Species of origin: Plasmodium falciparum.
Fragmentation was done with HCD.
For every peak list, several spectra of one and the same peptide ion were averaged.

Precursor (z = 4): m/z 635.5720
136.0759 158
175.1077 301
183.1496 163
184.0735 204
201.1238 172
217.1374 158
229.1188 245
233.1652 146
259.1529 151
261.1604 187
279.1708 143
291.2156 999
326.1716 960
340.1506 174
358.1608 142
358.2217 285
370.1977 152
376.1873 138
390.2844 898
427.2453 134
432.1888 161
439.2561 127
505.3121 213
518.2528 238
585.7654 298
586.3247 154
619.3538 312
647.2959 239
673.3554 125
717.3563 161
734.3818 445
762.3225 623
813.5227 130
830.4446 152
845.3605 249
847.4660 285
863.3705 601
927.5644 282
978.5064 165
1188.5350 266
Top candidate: (itraq4)-NVC(cam)EDTPLDIFLMLDNDVK(itraq4), probability 99%
Modified residues: an iTRAQ 4-plex tag on the N-terminus, carbamidomethylation on C3 and an iTRAQ 4-plex tag on K19
Calculated mass: 2538.2589 Da
Stretches of unproven order: P7-D9, I10-L12
Interpreted peaks:
- LD-CO internal, 201.1238
- LD internal, 229.1188
- IF-CO internal, 233.1652
- b1, 259.1529
- IF internal, 261.1604
- y1, 291.2156
- PLD internal, 326.1716
- b2, 358.2217
- DIF internal, 376.1873
- y2, 390.2844
- PLDI internal, 439.2561
- y3, 505.3121
- b3, 518.2528
- PLDIF internal, 586.3247
- y4, 619.3538
- b4, 647.2959
- y5-NH3, 717.3563
- y5, 734.3818
- b5, 762.3225
- y6-NH3, 830.4446
- b6-H2O, 845.3605
- y6, 847.4660
- b6, 863.3705
- y7, 978.5064
- b9, 1188.5350